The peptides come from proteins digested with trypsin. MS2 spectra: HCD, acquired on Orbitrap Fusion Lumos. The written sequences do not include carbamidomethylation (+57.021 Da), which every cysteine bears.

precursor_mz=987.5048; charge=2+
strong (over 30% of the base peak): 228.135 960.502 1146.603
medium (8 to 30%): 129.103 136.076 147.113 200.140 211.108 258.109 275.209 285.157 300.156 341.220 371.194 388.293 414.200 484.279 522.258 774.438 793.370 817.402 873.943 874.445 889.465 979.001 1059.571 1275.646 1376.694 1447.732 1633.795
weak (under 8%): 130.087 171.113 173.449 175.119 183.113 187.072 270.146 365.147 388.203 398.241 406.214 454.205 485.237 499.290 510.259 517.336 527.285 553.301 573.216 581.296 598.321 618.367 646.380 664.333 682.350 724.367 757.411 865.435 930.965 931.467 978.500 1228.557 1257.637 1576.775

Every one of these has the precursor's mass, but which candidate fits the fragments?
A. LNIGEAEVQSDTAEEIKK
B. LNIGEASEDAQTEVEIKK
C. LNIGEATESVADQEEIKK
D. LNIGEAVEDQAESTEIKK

Candidate C.

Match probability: 99%
Fragment matches: y_1-H2O = 129.103, y_1-NH3 = 130.087, y_1 = 147.113, IG internal = 171.113, GE internal = 187.072, a_2 = 200.140, b_2-NH3 = 211.108, b_2 = 228.135, QE internal = 258.109, y_2 = 275.209, NIG internal = 285.157, IGE internal = 300.156, b_3 = 341.220, IGEA internal = 371.194, y_3 = 388.293, b_4 = 398.241, NIGE internal = 414.200, a_5 = 499.290, b_5-NH3 = 510.259, y_4 = 517.336, b_5 = 527.285, b_6-NH3 = 581.296, b_6 = 598.321, y_5 = 646.380, b_7-NH3 = 682.350, y_13++ = 724.367, y_6-NH3 = 757.411, y_6 = 774.438, y_15++ = 817.402, y_16-NH3++ = 865.435, y_16++ = 873.943, y_16++ 13C = 874.445, y_7 = 889.465, y_17++ = 930.965, y_17++ 13C = 931.467, y_8 = 960.502, prec-H2O++ = 978.500, prec-NH3++ = 979.001, y_9 = 1059.571, y_10 = 1146.603, y_11-H2O = 1257.637, y_11 = 1275.646, y_12 = 1376.694, y_13 = 1447.732, y_14 = 1576.775, y_15 = 1633.795